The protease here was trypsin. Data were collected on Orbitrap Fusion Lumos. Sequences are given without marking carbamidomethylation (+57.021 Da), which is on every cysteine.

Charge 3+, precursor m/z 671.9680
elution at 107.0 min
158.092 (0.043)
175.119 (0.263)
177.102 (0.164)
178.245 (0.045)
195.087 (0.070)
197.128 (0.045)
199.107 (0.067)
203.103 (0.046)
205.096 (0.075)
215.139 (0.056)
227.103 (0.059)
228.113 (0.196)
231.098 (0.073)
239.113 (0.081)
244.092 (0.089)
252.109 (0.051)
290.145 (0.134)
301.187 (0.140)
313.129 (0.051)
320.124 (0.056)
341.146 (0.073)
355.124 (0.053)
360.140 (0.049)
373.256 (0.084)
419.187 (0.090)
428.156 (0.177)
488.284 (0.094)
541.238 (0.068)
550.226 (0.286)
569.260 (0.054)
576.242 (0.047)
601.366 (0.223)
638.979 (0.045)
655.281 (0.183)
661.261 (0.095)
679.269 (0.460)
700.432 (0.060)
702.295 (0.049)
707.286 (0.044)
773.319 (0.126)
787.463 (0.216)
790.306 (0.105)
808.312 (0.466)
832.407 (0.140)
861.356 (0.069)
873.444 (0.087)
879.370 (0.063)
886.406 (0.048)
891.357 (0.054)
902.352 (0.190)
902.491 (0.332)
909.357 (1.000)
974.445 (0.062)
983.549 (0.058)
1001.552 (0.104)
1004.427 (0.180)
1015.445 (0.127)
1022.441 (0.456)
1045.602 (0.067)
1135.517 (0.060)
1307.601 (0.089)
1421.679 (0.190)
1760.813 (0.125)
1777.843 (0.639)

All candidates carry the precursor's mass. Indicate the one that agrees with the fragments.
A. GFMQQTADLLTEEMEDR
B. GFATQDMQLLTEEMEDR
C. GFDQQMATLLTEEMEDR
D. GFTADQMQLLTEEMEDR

C, that is, GFDQQMATLLTEEMEDR.

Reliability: 99%
Ion assignments:
158.092 y1-NH3
175.119 y1
177.102 a2
197.128 int. TL-H2O
203.103 int. TE-CO
205.096 b2
215.139 int. TL
231.098 int. TE
244.092 int. DQ
290.145 y2
320.124 b3
360.140 int. TEE
419.187 y3
550.226 y4
576.242 b5
661.261 y5-H2O
679.269 y5
707.286 b6
790.306 y6-H2O
808.312 y6
861.356 b8-H2O
879.370 b8
891.357 y7-H2O
909.357 y7
974.445 b9-H2O
1004.427 y8-H2O
1022.441 y8
1135.517 y9
1307.601 y11